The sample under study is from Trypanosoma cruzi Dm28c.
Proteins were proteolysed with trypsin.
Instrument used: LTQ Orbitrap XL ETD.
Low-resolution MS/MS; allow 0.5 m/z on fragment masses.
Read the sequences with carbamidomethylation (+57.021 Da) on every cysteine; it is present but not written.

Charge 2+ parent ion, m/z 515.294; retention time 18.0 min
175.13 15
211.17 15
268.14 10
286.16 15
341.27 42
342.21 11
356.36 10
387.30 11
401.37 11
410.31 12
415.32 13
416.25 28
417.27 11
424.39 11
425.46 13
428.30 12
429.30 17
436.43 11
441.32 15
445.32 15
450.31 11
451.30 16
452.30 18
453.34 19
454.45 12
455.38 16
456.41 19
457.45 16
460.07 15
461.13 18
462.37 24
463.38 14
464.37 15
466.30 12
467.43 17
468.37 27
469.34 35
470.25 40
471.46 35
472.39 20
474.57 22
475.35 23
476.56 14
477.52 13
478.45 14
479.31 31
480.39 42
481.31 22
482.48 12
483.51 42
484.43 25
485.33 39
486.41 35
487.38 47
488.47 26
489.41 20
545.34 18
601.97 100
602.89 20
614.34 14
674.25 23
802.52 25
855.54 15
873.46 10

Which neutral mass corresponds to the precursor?
1028.573 Da, where the mass equals 2 times (m/z − 1.00728).

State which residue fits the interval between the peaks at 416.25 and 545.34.
Measured gap 129.09 versus residue mass 129.04: a match to glutamate (E).

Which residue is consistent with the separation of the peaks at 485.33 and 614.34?
The spacing comes out at 129.01. That corresponds to glutamate (E), residue mass 129.04.

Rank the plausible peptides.
ARKEELQR, 0.99

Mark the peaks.
m/z 175.13: y1
m/z 211.17: b2-17
m/z 286.16: y2-17
m/z 356.36: b3
m/z 416.25: y3
m/z 468.37: b4-17
m/z 485.33: b4
m/z 545.34: y4
m/z 614.34: b5
m/z 674.25: y5
m/z 802.52: y6
m/z 855.54: b7